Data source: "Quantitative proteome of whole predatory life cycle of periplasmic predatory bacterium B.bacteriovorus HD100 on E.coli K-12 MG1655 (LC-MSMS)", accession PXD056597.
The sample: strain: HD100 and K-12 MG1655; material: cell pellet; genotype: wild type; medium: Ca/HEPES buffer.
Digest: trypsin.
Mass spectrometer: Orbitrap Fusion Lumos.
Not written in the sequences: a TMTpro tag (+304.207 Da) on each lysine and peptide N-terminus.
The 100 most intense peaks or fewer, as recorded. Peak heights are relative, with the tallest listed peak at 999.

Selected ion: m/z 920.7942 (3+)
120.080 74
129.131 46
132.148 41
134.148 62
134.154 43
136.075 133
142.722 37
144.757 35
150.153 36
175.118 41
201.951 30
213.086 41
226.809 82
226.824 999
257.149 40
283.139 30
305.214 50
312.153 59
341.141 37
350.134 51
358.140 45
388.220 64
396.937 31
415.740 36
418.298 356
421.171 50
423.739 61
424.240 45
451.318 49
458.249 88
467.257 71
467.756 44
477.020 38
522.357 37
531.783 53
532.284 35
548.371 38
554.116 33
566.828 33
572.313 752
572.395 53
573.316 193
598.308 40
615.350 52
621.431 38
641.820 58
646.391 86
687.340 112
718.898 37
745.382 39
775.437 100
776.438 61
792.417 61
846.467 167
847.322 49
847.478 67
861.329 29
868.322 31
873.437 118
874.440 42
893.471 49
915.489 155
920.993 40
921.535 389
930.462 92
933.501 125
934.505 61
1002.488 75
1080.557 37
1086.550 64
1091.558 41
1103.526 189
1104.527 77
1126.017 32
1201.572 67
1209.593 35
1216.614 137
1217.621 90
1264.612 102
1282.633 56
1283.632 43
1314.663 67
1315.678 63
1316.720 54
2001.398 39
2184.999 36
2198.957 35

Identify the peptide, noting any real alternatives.
IPMEASFDSYVITESVDPAQTR
Conf.: 99%

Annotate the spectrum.
- y1, 175.118
- y5, 572.313
- y6, 687.340
- y8, 873.437
- y9, 1002.488
- y10, 1103.526
- y11, 1216.614
- b1, 418.298
- b3, 646.391
- b4, 775.437
- b5, 846.467
- b6, 933.501
- b7, 1080.557
- b9, 1282.633
- b6-H2O, 915.489
- b9-H2O, 1264.612
- internal-DP, 213.086
- internal-VDP, 312.153
- internal-SFD, 350.134
- internal-PME, 358.140
- internal-ASFD, 421.171
- Imm-F, 120.080
- Imm-Y, 136.075
- whole tag, 305.214
- reporter, 129.131
- reporter, 132.148
- reporter, 134.148
- reporter, 134.154
- y5 isotope, 573.316
- b4 isotope, 776.438
- b5 isotope, 847.478
- y8 isotope, 874.440
- b6 isotope, 934.505
- y10 isotope, 1104.527
- y11 isotope, 1217.621
- b9 isotope, 1283.632

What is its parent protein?
Polyketide cyclase (Bd3652, Q6MHA0), residues 112 to 133.

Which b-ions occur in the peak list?
b1, b3, b4, b5, b6, b7 and b9.

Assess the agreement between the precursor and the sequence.
Expected m/z 920.7956; deviation -1.5 ppm.

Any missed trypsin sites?
No missed cleavages.